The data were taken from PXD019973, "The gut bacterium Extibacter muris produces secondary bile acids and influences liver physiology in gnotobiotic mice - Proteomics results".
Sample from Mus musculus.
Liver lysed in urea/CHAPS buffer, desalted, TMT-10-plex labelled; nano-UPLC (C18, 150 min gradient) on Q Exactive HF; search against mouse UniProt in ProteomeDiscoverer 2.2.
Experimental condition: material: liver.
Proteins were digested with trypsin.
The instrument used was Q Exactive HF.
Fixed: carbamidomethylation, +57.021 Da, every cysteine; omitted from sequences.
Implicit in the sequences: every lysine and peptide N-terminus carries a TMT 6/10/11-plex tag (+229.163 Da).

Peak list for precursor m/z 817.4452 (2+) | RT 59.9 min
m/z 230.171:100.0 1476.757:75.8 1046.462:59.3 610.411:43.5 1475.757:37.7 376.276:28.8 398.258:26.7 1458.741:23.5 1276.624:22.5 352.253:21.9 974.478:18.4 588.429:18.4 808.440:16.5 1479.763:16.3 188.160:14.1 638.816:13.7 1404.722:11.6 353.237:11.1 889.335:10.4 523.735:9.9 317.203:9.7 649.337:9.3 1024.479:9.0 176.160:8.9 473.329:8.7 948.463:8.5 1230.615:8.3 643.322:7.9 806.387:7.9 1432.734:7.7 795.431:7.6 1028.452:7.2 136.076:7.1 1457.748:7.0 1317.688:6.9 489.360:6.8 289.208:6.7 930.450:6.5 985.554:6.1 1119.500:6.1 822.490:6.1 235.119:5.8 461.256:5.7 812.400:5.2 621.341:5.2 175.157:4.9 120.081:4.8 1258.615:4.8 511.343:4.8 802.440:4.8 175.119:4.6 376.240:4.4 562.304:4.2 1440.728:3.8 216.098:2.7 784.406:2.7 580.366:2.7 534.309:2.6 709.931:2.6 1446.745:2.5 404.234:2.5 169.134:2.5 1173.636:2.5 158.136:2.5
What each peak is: [(376.276, "y1 +K"), (489.360, "y2 +L"), (588.429, "y3 +V"), (822.490, "y5 +PD[+21.9819]"), (985.554, "y6 +Y"), (1173.636, "y8 +TS"), (1317.688, "y10 +SG"), (317.203, "b1 +S"), (404.234, "b2 +S"), (461.256, "b3 +G"), (562.304, "b4 +T"), (649.337, "b5 +S"), (812.400, "b6 +Y"), (1046.462, "b8 +PD[+21.9819]"), (1258.615, "b10 +VL"), (1028.452, "b8-H2O"), (289.208, "a1"), (376.240, "a2"), (534.309, "a4"), (621.341, "a5"), (784.406, "a6"), (1230.615, "a10"), (808.440, "precursor-H2O 2+"), (136.076, "imm. Y"), (230.171, "intact tag")]
Proposed sequence: SSGTSYPDVLK with a sodium ion in place of a proton (+21.982 Da) (unlocalised) - good
Protein match: Serine protease 1 (PRSS1, P00760); Species: Bos taurus